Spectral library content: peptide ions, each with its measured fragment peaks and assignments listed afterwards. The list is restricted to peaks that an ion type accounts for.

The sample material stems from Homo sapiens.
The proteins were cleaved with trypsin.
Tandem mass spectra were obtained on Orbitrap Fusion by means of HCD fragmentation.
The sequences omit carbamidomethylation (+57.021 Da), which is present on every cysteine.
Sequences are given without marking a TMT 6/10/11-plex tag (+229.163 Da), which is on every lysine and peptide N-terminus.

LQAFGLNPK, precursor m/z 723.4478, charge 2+
[120.08, 4.36] "Imm-F", [200.10, 2.32] "internal QA", [230.17, 100.00] "intact tag", [315.26, 21.64] "a1", [343.25, 33.54] "b1",
[376.27, 18.51] "y1", [443.32, 5.27] "a2", [455.32, 1.93] "y2-H2O", [471.31, 41.26] "b2", [473.33, 98.44] "y2",
[514.35, 8.72] "a3", [542.35, 26.61] "b3", [570.34, 4.01] "y3-NH3", [587.37, 21.75] "y3", [661.42, 5.91] "a4",
[689.42, 20.31] "b4", [700.45, 6.03] "y4", [714.43, 3.96] "precursor-H2O^2", [714.94, 6.09] "precursor-NH3^2", [746.44, 29.47] "b5",
[757.47, 16.91] "y5", [831.52, 10.74] "a6", [859.51, 18.51] "b6", [904.55, 13.18] "y6", [945.57, 8.61] "a7",
[973.57, 30.57] "b7", [1086.62, 4.68] "y8-NH3", [1103.65, 8.29] "y8"
Estimated confidence: 99%

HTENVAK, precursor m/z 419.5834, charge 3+
[184.12, 6.67] "b1^2", [225.64, 4.24] "b2-H2O^2", [230.17, 100.00] "intact tag", [234.64, 2.72] "b2^2", [290.16, 2.66] "b3-H2O^2",
[299.16, 2.57] "b3^2", [339.23, 3.88] "a1", [356.18, 4.97] "b4^2", [367.23, 19.16] "b1", [376.28, 36.86] "y1",
[447.31, 19.55] "y2", [468.28, 3.05] "b2", [546.38, 2.35] "y3", [597.33, 2.75] "b3", [660.42, 2.30] "y4"
Estimated confidence: 99%

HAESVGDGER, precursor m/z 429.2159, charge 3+
[157.11, 11.22] "y1-H2O", [158.09, 15.11] "y1-NH3", [175.12, 100.00] "y1", [184.12, 15.30] "b1^2", [219.64, 7.92] "b2^2",
[230.17, 19.42] "intact tag", [284.16, 18.50] "b3^2", [318.67, 10.07] "b4-H2O^2", [327.67, 13.49] "b4^2", [339.23, 5.21] "a1",
[344.15, 3.27] "y3-NH3", [361.18, 45.38] "y3", [367.23, 46.00] "b1", [410.27, 2.94] "a2", [420.25, 2.93] "b2-H2O",
[438.27, 15.70] "b2", [476.21, 5.30] "y4", [533.23, 36.43] "y5", [567.31, 11.83] "b3", [632.30, 5.35] "y6",
[636.32, 6.76] "b4-H2O", [654.34, 10.00] "b4", [719.33, 7.73] "y7"
Estimated confidence: 99%